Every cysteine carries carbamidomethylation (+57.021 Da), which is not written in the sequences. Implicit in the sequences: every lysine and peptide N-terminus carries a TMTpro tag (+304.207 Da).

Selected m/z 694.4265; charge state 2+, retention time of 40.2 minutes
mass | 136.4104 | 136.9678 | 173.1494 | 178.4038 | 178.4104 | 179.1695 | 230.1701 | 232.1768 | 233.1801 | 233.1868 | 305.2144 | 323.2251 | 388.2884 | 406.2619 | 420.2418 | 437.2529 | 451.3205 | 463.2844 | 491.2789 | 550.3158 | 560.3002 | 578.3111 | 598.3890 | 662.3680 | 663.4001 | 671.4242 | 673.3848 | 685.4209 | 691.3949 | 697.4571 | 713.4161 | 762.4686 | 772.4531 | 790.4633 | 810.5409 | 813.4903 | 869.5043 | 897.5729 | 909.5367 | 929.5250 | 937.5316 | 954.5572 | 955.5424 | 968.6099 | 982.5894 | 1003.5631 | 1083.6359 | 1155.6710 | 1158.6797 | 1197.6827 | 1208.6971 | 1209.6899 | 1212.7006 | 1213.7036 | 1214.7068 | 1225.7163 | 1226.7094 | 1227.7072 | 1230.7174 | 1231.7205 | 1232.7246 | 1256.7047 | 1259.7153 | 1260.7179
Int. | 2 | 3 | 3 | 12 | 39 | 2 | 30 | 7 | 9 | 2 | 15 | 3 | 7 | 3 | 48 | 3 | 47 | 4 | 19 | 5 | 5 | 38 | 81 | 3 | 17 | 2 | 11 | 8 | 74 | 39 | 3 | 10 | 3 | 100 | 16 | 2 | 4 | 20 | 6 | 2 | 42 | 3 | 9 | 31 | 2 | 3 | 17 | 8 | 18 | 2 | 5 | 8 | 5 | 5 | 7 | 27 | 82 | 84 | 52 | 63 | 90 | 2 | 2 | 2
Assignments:
m/z 451.32: y1 +K
m/z 598.39: y2 +F
m/z 697.46: y3 +V
m/z 810.54: y4 +L
m/z 897.57: y5 +S
m/z 968.61: y6 +A
m/z 420.24: b1 +D
m/z 491.28: b2 +A
m/z 578.31: b3 +S
m/z 691.39: b4 +L
m/z 790.46: b5 +V
m/z 937.53: b6 +F
m/z 560.30: b3-18
m/z 673.38: b4-18
m/z 772.45: b5-18
m/z 463.28: a2
m/z 550.32: a3
m/z 663.40: a4
m/z 762.47: a5
m/z 909.54: a6
m/z 685.42: prec-18(2+)
m/z 305.21: cleaved tag
First choice: DASLVFK
Certainty: 0.99
Mods: only the fixed ones
Monoisotopic mass: 1386.8368 Da
Intensity explained: 50%
Bond coverage: 6 of 6
Protein match: ATP-binding cassette sub-family E member 1 (ABCE1, P61221)
Protein's organism: Homo sapiens
Observed mass: 1386.838 Da

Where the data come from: Derived from Homo sapiens. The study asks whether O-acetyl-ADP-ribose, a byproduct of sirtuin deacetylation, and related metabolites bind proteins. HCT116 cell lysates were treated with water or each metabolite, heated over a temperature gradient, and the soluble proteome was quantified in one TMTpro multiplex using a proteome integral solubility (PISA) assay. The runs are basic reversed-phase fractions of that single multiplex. Sample conditions: strain: HCT116; material: cell lysate; extract: soluble fraction after 48-58 °C heat gradient; multiplexed treatments: water control, O-acetyl-ADP-ribose, ADP-ribose, nicotinamide, NAD, AMP (1 mM each). Digest: trypsin. How were the spectra acquired? On Orbitrap Fusion Lumos, using HCD.